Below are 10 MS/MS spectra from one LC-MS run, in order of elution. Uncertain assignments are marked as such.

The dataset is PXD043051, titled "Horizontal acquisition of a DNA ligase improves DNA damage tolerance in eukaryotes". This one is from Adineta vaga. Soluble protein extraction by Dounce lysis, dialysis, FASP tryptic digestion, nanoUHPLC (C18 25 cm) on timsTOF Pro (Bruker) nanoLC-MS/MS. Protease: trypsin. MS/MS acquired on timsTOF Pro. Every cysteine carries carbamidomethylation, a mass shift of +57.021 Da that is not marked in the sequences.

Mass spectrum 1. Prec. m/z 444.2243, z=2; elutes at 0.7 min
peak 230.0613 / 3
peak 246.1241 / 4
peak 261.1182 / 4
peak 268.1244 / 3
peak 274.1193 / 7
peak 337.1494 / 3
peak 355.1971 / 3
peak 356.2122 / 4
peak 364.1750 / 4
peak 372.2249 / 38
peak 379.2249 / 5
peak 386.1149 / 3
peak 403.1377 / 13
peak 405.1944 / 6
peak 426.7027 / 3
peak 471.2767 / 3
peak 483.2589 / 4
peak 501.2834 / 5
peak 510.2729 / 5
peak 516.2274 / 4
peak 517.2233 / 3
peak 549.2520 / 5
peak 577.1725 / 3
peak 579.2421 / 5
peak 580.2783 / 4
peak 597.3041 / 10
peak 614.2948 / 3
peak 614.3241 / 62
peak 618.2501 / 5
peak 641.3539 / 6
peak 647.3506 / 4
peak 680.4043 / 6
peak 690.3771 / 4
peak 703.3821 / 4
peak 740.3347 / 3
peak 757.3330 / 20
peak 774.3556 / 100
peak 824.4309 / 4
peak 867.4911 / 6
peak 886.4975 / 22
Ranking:
#1 ICNQPQK | low, 45%
Observed mass: 886.434 Da
Fragment ions: y3 372.2249, y5 614.3241, y6 774.3556, b2 274.1193, b4 516.2274, y3-NH3 355.1971, y4-NH3 483.2589, y5-NH3 597.3041, y6-NH3 757.3330, a2 246.1241, internal CNQ 403.1377

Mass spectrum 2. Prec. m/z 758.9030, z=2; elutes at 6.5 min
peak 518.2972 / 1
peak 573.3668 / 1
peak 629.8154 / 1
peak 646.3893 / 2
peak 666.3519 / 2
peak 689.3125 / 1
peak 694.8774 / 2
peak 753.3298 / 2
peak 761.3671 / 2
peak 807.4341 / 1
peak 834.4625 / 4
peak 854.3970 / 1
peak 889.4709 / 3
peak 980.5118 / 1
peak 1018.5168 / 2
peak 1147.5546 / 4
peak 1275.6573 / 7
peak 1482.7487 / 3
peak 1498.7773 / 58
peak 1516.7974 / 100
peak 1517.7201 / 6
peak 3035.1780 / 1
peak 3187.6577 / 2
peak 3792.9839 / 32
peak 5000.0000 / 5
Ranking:
#1 QLKEEQDKTIER | high, 90%
Calculated monoisotopic mass: 1515.7893 Da; Precursor error: +1.4 ppm; Intensity explained: 50%; Observed mass: 1515.791 Da
Fragment ions: y4 518.2972, y5 646.3893, y7 889.4709, y8 1018.5168, y9 1147.5546, y10 1275.6573, y11(2+) 694.8774, y10-NH3(2+) 629.8154, b7-NH3 854.3970, prec 1516.7974

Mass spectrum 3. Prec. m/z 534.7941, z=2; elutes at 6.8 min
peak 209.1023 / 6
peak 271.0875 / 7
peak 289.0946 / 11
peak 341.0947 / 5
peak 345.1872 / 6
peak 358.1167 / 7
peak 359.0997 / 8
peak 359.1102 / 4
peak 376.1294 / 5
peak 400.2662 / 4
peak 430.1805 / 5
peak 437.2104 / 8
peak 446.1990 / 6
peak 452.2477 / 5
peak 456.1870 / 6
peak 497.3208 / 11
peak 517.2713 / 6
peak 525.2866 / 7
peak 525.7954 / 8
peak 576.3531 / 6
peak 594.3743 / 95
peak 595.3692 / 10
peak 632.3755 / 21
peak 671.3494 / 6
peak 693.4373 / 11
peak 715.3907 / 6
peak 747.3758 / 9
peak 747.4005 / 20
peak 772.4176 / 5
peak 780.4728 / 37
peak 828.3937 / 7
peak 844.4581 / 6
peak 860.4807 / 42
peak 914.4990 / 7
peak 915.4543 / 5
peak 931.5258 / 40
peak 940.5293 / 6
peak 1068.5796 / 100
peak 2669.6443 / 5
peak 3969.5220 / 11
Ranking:
#1 HALDKDITR | high, 90%
Calculated monoisotopic mass: 1067.5724 Da; Precursor error: +1.2 ppm; Intensity explained: 43%; Observed mass: 1067.574 Da
Fragment ions: y5 632.3755, y6 747.4005, y7 860.4807, y8 931.5258, b2 209.1023, b4 437.2104, y8-NH3 914.4990, prec-H2O(2+) 525.7954, prec 1068.5796

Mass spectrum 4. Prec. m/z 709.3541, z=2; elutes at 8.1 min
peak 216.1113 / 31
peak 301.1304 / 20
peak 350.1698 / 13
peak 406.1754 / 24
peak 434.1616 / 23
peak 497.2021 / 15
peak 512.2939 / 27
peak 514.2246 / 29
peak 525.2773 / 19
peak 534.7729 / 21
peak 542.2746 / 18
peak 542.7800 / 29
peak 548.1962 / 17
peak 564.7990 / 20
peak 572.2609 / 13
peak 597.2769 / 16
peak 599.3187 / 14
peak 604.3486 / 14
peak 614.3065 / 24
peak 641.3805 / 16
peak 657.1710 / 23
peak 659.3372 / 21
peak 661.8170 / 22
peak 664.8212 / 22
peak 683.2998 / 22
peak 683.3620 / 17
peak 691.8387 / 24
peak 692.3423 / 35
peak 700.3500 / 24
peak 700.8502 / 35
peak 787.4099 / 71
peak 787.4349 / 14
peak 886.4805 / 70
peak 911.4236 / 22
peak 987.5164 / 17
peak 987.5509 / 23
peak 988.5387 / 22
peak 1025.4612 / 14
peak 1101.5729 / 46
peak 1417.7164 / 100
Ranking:
#1 TNTNTVSTSHSLR | high, 95%
Calculated monoisotopic mass: 1416.6957 Da; Precursor error: -1.5 ppm; Intensity explained: 38%; Observed mass: 1416.694 Da
Fragment ions: y4 512.2939, y5 599.3187, y7 787.4099, y8 886.4805, y9 987.5164, y10 1101.5729, y10-H2O(2+) 542.2746, y10-NH3(2+) 542.7800, b5-H2O 514.2246, b10-H2O 1025.4612, prec-H2O(2+) 700.3500, prec-NH3(2+) 700.8502

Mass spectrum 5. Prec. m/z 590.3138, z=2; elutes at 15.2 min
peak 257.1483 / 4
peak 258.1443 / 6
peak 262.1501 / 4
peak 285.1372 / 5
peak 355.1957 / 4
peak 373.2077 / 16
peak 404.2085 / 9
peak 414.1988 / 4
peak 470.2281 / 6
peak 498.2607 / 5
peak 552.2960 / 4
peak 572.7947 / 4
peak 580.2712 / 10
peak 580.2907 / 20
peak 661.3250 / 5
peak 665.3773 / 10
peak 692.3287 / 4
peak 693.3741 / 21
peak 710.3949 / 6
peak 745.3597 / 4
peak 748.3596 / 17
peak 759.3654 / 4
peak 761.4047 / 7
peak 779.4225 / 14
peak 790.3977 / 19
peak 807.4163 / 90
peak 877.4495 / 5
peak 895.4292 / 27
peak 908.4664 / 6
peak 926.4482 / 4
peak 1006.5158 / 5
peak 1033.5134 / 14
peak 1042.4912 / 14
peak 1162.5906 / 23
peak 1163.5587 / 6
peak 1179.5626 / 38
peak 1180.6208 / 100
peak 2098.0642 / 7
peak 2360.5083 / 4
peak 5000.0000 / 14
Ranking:
#1 RPYYINPEK | high, 90%
Calculated monoisotopic mass: 1178.6084 Da; Precursor error: +3.9 ppm; Intensity explained: 42%; Observed mass: 1178.613 Da
Fragment ions: y3 373.2077, y7 926.4482, b4 580.2907, b5 693.3741, b6 807.4163, b6(2+) 404.2085, b8 1033.5134, y2-H2O 258.1443, y3-H2O 355.1957, y4-NH3 470.2281, y7-H2O 908.4664, b6-NH3 790.3977, a4 552.2960, a5 665.3773, a6 779.4225

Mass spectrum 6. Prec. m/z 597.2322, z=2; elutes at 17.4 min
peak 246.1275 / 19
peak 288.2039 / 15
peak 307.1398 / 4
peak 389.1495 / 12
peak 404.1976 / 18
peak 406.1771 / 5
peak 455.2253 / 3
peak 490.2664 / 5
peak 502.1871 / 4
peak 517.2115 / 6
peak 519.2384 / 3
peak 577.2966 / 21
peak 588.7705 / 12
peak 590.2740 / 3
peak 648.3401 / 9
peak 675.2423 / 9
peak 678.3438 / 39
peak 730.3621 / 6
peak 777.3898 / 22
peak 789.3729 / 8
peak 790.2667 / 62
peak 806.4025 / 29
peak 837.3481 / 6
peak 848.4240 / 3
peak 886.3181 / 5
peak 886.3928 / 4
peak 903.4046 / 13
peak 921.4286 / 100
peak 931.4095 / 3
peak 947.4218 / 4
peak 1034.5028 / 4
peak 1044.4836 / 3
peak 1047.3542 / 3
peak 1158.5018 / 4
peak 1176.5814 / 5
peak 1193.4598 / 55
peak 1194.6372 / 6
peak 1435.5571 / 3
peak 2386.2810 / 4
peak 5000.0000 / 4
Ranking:
#1 (+42.01)-MDRDDDPCK | high, 85%
Calculated monoisotopic mass: 1192.4489 Da; Precursor error: +0.8 ppm; Intensity explained: 27%; Observed mass: 1192.450 Da
Fragment ions: y3 404.1976, b5 675.2423, b6 790.2667, b8 1047.3542, prec 1193.4598

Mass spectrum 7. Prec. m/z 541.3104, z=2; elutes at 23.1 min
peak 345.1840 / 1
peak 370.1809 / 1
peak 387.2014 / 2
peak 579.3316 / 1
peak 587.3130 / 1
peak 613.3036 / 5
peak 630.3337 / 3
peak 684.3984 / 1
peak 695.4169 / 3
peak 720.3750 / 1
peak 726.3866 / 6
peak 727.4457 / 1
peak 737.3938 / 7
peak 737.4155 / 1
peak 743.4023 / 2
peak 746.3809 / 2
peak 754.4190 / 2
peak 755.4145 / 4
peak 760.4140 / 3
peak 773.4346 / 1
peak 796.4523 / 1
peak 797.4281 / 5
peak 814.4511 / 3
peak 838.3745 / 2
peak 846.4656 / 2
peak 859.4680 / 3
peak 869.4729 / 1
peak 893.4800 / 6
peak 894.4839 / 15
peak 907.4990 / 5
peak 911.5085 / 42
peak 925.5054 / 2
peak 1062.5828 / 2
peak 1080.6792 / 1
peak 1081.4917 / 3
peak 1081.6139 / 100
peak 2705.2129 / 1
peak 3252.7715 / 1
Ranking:
#1 GIPAISRPDR | very high, 98%
Calculated monoisotopic mass: 1080.6040 Da; Precursor error: +2.1 ppm; Intensity explained: 81%; Observed mass: 1080.606 Da
Fragment ions: y3 387.2014, y5 630.3337, y6 743.4023, y7 814.4511, y8 911.5085, b7 695.4169, b9 907.4990, y5-NH3 613.3036, y6-NH3 726.3866, y7-H2O 796.4523, y7-NH3 797.4281, y8-H2O 893.4800, y8-NH3 894.4839, prec 1081.6139

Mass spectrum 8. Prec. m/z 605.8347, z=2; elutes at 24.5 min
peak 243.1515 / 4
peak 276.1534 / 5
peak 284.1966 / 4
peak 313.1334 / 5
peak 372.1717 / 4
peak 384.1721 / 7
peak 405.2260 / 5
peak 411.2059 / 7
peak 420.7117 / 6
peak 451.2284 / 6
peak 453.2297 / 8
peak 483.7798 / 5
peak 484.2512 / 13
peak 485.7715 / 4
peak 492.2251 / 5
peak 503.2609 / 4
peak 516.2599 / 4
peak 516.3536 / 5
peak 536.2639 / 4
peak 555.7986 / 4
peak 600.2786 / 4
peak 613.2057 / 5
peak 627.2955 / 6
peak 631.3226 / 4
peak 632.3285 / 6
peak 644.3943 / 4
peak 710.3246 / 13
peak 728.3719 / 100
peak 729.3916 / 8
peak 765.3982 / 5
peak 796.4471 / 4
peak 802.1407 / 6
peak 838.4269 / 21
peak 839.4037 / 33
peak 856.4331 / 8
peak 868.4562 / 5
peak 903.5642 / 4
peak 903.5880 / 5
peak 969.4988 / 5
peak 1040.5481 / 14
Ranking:
#1 VAAIQPFHAEK | very high, 99%
Calculated monoisotopic mass: 1209.6506 Da; Precursor error: +3.5 ppm; Intensity explained: 55%; Observed mass: 1209.655 Da
Fragment ions: y2 276.1534, y4 484.2512, y5 631.3226, y6 728.3719, y7 856.4331, y8 969.4988, y9 1040.5481, y7-H2O 838.4269, y7-NH3 839.4037

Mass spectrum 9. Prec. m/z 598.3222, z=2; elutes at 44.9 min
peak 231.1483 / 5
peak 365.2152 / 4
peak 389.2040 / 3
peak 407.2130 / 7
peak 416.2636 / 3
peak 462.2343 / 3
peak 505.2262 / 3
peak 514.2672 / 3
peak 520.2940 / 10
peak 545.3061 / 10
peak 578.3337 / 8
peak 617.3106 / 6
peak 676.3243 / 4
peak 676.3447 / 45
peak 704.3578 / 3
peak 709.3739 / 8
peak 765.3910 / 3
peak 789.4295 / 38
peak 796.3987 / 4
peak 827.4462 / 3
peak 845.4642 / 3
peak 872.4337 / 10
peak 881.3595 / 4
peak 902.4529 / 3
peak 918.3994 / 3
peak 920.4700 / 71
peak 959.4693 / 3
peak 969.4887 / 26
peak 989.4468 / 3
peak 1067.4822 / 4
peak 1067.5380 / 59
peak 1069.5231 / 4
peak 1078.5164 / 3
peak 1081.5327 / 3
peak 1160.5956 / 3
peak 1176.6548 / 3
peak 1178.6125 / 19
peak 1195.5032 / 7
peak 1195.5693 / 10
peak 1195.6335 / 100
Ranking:
#1 KFMLMEQLR | very high, 98%
Calculated monoisotopic mass: 1194.6253 Da; Precursor error: +3.8 ppm; Intensity explained: 68%; Observed mass: 1194.630 Da
Fragment ions: y3 416.2636, y4 545.3061, y5 676.3447, y6 789.4295, y7 920.4700, y8 1067.5380, b3 407.2130, b4 520.2940, y7-H2O 902.4529, b3-H2O 389.2040, prec 1195.6335

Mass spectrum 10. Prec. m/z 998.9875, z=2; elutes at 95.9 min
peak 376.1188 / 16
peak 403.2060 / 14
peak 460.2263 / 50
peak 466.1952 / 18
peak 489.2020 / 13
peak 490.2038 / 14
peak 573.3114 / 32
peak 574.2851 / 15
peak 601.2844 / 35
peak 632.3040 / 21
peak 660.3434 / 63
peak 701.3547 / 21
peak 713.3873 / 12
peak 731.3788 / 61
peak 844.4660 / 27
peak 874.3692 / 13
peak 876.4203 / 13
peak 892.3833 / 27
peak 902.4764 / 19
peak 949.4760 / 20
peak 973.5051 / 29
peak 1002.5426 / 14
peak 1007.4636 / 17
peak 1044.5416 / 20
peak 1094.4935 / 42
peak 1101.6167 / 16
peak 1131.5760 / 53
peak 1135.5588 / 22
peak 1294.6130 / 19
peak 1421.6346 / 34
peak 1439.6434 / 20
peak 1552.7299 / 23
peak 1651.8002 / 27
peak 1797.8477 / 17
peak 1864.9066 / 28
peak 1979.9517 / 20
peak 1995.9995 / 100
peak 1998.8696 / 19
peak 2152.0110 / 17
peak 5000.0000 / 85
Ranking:
#1 DDTNDTSFVVDEVSNVIK | low, 60%
Observed mass: 1995.960 Da
Fragment ions: y9 1002.5426, y10 1101.6167, y17-NH3 1864.9066